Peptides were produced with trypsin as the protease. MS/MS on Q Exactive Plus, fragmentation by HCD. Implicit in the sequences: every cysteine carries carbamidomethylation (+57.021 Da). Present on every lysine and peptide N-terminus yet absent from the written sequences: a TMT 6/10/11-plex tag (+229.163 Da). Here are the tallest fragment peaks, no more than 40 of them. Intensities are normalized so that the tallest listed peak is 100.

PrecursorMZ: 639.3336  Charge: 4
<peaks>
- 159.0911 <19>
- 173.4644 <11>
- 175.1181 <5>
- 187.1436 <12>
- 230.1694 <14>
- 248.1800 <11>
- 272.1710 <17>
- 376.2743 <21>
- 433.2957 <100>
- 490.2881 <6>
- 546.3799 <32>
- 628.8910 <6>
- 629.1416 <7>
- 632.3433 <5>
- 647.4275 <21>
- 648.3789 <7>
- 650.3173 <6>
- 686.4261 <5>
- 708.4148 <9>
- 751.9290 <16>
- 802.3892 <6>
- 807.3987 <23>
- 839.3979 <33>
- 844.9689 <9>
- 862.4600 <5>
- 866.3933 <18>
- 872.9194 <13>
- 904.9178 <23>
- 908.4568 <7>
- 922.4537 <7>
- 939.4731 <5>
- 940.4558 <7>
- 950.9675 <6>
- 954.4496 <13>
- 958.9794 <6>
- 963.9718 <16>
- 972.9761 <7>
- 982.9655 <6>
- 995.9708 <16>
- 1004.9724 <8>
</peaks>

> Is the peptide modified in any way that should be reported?
Yes, specifically oxidation on M1.

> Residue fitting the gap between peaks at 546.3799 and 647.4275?
With a residue mass of 101.0477, threonine (T) matches the gap of 101.0476.

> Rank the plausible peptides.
{"M[+15.9949]LCSEWSGIRPDMVTLGK": "99%"}

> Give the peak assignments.
433.2957  y2
839.3979  b12^2+
546.3799  y3
904.9178  b13^2+
647.4275  y4
376.2743  y1
159.0911  imm. W
866.3933  b5
995.9708  b15-H2O^2+
751.9290  y12^2+
230.1694  intact tag
954.4496  b14^2+
844.9689  y13^2+
708.4148  y11^2+
1004.9724  b15^2+
650.3173  b3
802.3892  b5-CH4SO
490.2881  b2

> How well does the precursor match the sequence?
Error -4.2 ppm vs. calculated m/z 639.3363.

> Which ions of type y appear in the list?
y1, y2, y3, y4, y11, y12 and y13.

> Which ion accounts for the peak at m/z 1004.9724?
The ion observed at m/z 1004.9724 is b15^2+. It represents the first 15 residues (MLCSEWSGIRPDMVT), charge 2+.